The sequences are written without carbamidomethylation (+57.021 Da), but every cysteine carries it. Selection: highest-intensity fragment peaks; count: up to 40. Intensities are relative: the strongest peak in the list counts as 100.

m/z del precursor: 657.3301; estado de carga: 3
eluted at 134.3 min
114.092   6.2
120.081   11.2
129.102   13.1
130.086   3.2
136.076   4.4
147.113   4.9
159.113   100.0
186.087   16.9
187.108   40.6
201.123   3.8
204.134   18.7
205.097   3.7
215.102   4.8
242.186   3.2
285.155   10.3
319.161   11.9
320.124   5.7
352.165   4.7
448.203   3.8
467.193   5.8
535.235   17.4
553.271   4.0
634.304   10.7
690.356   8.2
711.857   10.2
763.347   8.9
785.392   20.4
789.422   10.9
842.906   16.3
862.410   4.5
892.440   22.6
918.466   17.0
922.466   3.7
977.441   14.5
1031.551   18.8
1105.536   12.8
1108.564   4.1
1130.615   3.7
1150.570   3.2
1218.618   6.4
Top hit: SVVDFGFVKDIEVSEDGK [0.99]
PTMs: none; Elemental formula: C88H136N20O31; Mass error: +0.2 ppm; Share of listed intensity explained: 70%; Backbone bonds with an ion: 12 of 17; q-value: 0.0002; Order not shown by the fragments: S1-V2, G6-F7, V8-I11
Peak labels:
114.092   6.2 [?]
120.081   11.2 [F immonium]
129.102   13.1 [y1-18]
130.086   3.2 [y1-17]
136.076   4.4 [?]
147.113   4.9 [y1]
159.113   100.0 [a2]
186.087   16.9 [?]
187.108   40.6 [b2]
201.123   3.8 [?]
204.134   18.7 [y2]
205.097   3.7 [int. FG]
215.102   4.8 [int. VD]
242.186   3.2 [?]
285.155   10.3 [?]
319.161   11.9 [y3]
320.124   5.7 [int. DFG]
352.165   4.7 [int. FGF]
448.203   3.8 [y4]
467.193   5.8 [int. DFGF]
535.235   17.4 [y5]
553.271   4.0 [?]
634.304   10.7 [y6]
690.356   8.2 [?]
711.857   10.2 [y13(2+)]
763.347   8.9 [y7]
785.392   20.4 [y14(2+)]
789.422   10.9 [?]
842.906   16.3 [y15(2+)]
862.410   4.5 [?]
892.440   22.6 [y16(2+)]
918.466   17.0 [?]
922.466   3.7 [?]
977.441   14.5 [?]
1031.551   18.8 [?]
1105.536   12.8 [?]
1108.564   4.1 [?]
1130.615   3.7 [?]
1150.570   3.2 [?]
1218.618   6.4 [y11]

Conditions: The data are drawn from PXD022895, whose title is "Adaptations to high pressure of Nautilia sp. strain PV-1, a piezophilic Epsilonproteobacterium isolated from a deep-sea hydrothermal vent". The sample was obtained from Nautilia sp. PV-1. Sample details: strain: PV-1; material: cells; genome: NZ_CP026530. The protease used was trypsin. Data were collected on Q Exactive HF.